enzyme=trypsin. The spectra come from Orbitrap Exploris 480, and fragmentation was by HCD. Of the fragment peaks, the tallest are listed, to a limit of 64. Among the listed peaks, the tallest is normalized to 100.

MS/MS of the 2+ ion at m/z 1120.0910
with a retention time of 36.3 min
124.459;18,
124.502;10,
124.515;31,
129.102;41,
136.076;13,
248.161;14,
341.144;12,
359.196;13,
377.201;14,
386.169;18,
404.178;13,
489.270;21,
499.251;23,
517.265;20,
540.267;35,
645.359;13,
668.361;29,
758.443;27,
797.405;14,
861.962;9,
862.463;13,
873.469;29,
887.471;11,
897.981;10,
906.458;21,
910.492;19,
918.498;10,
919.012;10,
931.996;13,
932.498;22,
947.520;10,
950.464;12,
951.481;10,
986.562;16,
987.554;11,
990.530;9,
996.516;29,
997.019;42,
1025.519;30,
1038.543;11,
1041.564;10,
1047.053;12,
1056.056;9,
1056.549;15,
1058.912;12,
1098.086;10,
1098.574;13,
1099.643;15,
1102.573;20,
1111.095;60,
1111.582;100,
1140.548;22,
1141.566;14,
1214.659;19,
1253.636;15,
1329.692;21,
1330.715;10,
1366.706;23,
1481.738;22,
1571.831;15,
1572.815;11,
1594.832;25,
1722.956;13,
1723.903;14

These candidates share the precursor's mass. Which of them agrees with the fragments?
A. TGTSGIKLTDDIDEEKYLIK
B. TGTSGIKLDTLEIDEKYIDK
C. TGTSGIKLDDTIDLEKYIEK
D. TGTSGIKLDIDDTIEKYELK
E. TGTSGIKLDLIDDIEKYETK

Result: E, TGTSGIKLDLIDDIEKYETK.

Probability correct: 99%
What each peak is: 129.102 = y1-18 | 136.076 = imm. Y | 248.161 = y2 | 359.196 = y3-18 | 377.201 = y3 | 386.169 = b5-18 | 404.178 = b5 | 489.270 = a6 | 499.251 = b6-18 | 517.265 = b6 | 540.267 = y4 | 645.359 = b7 | 668.361 = y5 | 758.443 = b8 | 797.405 = y6 | 861.962 = y14^2+ | 862.463 = y14^2+ iso1 | 873.469 = b9 | 910.492 = y7 | 918.498 = y15^2+ | 931.996 = b17^2+ | 932.498 = b17^2+ iso1 | 986.562 = b10 | 990.530 = y17^2+ | 996.516 = b18^2+ | 997.019 = b18^2+ iso1 | 1025.519 = y8 | 1038.543 = b19-17^2+ | 1047.053 = b19^2+ | 1099.643 = b11 | 1111.095 = precursor-18^2+ | 1111.582 = precursor-17^2+ | 1140.548 = y9 | 1214.659 = b12 | 1253.636 = y10 | 1329.692 = b13 | 1366.706 = y11 | 1481.738 = y12 | 1571.831 = b15 | 1594.832 = y13